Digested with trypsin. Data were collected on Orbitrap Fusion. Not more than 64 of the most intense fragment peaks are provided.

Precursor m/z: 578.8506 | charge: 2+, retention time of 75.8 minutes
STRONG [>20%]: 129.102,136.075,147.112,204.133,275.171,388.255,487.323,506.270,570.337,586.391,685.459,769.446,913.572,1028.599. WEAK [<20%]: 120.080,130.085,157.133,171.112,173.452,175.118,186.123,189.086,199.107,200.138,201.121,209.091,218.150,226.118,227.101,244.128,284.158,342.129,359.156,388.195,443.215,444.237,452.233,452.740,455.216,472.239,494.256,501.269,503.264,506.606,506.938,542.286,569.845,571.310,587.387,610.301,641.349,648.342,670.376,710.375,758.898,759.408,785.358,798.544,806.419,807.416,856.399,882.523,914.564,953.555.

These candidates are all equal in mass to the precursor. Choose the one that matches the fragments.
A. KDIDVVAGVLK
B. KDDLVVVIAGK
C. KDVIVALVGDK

Answer: B, KDDLVVVIAGK.

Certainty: confident, 99%
Assigned peaks: 129.102 y1-H2O, 130.085 y1-NH3, 147.112 y1, 186.123 y2-H2O, 204.133 y2, 226.118 b2-H2O, 227.101 b2-NH3, 244.128 b2, 275.171 y3, 342.129 b3-NH3, 359.156 b3, 388.255 y4, 443.215 int DDLV, 455.216 b4-NH3, 472.239 b4, 487.323 y5, 569.845 parent-H2O++, 570.337 parent-NH3++, 571.310 b5, 586.391 y6, 670.376 b6, 685.459 y7, 769.446 b7, 798.544 y8, 882.523 b8, 913.572 y9, 1028.599 y10